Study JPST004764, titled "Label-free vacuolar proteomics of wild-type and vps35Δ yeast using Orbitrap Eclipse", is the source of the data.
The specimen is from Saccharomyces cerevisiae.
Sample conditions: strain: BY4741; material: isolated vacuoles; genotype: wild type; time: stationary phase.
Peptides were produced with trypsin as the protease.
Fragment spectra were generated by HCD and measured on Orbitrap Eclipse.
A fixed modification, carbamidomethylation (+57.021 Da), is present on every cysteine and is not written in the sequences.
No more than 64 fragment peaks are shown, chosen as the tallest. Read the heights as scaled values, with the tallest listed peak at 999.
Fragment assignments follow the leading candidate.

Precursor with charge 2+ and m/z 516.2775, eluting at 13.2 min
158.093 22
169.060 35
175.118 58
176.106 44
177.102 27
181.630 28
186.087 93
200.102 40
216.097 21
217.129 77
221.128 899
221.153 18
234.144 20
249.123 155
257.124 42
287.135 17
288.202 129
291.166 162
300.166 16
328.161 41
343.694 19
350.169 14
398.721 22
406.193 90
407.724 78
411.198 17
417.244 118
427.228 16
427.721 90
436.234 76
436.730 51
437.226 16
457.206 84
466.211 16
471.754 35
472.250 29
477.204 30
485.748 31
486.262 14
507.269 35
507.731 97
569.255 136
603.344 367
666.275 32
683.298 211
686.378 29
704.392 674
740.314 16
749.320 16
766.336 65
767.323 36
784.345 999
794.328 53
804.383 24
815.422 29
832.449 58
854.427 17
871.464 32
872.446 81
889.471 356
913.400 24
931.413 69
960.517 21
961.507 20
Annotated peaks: y1 175.118, y2 288.202, y3 417.244, y5 603.344, y6 704.392, y7 832.449, y8 889.471, y9 960.517, b3 200.102, b4 328.161, y1-NH3 158.093, y6-H2O 686.378, y6-H2O(2+) 343.694, y7-NH3 815.422, y7-H2O(2+) 407.724, y8-H2O 871.464, y8-NH3 872.446, y8-H2O(2+) 436.234, y8-NH3(2+) 436.730, y9-H2O(2+) 471.754, y9-NH3(2+) 472.250, b5-H2O 411.198, a4 300.166, prec-H2O(2+) 507.269, AGQ internal 257.124, GQT internal 287.135
Peptide: AAGQTSVEIR
Probability correct: 0.99
Modified residues: none
Molecular formula: C42H74N14O16
Calculated mass: 1030.5407 Da
Intensity explained: 39%
Bond coverage: 8 of 9
From protein: Import motor subunit, mitochondrial (SSC1, P0CS90)
Residues: 453-462
Species: Saccharomyces cerevisiae
Specificity: one end was not made by the enzyme
Order taken from the database: S6-V7